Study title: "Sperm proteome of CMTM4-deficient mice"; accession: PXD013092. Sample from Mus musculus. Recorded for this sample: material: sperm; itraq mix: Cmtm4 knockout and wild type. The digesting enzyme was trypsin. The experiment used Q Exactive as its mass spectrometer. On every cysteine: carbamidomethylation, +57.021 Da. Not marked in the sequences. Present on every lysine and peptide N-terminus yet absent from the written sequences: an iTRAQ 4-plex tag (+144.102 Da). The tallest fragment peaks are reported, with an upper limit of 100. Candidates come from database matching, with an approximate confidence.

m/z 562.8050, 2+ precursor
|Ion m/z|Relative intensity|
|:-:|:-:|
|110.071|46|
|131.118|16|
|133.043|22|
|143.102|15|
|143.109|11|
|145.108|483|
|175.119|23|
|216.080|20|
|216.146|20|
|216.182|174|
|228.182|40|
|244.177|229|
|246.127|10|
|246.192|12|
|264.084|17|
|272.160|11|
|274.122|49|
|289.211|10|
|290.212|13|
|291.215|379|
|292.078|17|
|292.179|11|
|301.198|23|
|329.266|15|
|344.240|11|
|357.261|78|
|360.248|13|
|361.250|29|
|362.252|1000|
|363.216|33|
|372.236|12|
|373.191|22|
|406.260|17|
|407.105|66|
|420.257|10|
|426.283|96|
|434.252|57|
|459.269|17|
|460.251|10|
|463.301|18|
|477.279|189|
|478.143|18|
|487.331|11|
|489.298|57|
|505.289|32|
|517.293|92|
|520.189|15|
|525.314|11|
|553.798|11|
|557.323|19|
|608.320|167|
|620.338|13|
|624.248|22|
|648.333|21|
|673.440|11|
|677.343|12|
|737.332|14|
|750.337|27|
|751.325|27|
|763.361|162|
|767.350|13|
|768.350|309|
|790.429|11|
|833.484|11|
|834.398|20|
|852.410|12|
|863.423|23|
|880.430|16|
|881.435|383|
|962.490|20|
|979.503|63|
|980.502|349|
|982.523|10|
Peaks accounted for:
291.215  y1
362.252  y2
477.279  y3
608.320  y4
768.350  y5
881.435  y6
244.177  b1
357.261  b2
517.293  b3
648.333  b4
763.361  b5
834.398  b6
344.240  y2-H2O
459.269  y3-H2O
460.251  y3-NH3
750.337  y5-H2O
751.325  y5-NH3
863.423  y6-H2O
216.182  a1
329.266  a2
489.298  a3
620.338  a4
553.798  prec-H2O 2+
246.127  internal-LC-CO
264.084  internal-CM-CO
274.122  internal-LC
292.078  internal-CM
407.105  internal-CMD
478.143  internal-CMDA
520.189  internal-LCMD
133.043  imm C(cam)
145.108  cleaved tag
Suggested sequence: VLCMDAK
Confidence in the match: high, 99%
Runners-up: none in contention
Molecular formula: C42[13C]6H85N11[15N]2O13S2 | Calculated monoisotopic mass: 1123.5973 Da | Error: -1.7 ppm | Share of listed intensity explained: 77% | Cleavages seen: 6 of 6 | From protein: Succinate--CoA ligase [ADP-forming] subunit beta, mitochondrial (Sucla2, Q9Z2I9) | Protein's organism: Mus musculus | Order taken from the database: none